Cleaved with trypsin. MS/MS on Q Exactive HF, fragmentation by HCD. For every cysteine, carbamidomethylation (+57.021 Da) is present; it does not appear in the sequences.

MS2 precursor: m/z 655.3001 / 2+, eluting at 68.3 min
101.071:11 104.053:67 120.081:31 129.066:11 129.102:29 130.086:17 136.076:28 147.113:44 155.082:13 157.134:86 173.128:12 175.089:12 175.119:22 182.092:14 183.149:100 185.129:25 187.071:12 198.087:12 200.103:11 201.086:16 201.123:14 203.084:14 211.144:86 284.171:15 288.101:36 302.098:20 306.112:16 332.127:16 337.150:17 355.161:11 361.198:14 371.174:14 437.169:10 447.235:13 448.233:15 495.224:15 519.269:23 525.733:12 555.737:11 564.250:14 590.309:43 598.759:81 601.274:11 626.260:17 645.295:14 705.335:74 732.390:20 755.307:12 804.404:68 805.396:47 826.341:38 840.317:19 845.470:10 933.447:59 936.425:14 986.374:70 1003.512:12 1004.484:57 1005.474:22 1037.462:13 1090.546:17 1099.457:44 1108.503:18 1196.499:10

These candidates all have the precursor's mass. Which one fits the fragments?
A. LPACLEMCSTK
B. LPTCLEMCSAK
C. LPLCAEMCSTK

C fits best. b and y ions matched in the spectrum: 8 for A, 5 for B and 10 for C.

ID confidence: very strong
Ion assignments: 183.149: a2, 211.144: b2, 598.759: y10(2+), 986.374: y8, 104.053: M immonium, 147.113: y1, 1099.457: y9, 826.341: y7, 129.102: y1-18, 130.086: y1-17, 626.260: y5, 332.127: internal AEM, 495.224: y4, 371.174: internal PLC, 755.307: y6, 1196.499: y10